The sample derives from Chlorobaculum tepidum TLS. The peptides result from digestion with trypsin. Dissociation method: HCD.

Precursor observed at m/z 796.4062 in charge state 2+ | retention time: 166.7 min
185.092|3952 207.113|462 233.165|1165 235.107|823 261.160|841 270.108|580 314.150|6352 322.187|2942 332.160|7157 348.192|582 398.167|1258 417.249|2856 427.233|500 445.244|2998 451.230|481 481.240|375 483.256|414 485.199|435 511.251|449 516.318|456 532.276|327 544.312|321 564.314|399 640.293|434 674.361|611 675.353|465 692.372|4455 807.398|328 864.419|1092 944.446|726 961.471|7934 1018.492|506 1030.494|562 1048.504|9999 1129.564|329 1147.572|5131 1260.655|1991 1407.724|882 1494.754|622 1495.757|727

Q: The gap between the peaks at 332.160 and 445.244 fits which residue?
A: A gap of 113.084 fits leucine or isoleucine (L/I), residue mass 113.084.

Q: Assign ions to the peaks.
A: [(185.09, "b2"), (207.11, "internal SF-CO"), (233.17, "internal FL-CO"), (235.11, "internal SF"), (261.16, "internal FL"), (270.11, "internal PGD"), (314.15, "b3-H2O"), (322.19, "y2"), (332.16, "b3"), (348.19, "internal SFL"), (398.17, "internal PGDQ"), (417.25, "a4"), (427.23, "b4-H2O"), (445.24, "b4"), (451.23, "y3"), (481.24, "y8++"), (511.25, "internal PGDQI"), (516.32, "a5"), (544.31, "b5"), (564.31, "y4"), (640.29, "internal PGDQIE"), (674.36, "y5-H2O"), (692.37, "y5"), (807.40, "y6"), (864.42, "y7"), (944.45, "y8-NH3"), (961.47, "y8"), (1030.49, "y9-H2O"), (1048.50, "y9"), (1129.56, "y10-H2O"), (1147.57, "y10"), (1260.66, "y11"), (1407.72, "y12"), (1494.75, "y13"), (1495.76, "y13 M+1")]

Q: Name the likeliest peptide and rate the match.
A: PSFLVSPGDQIEFR
Match confidence: 99%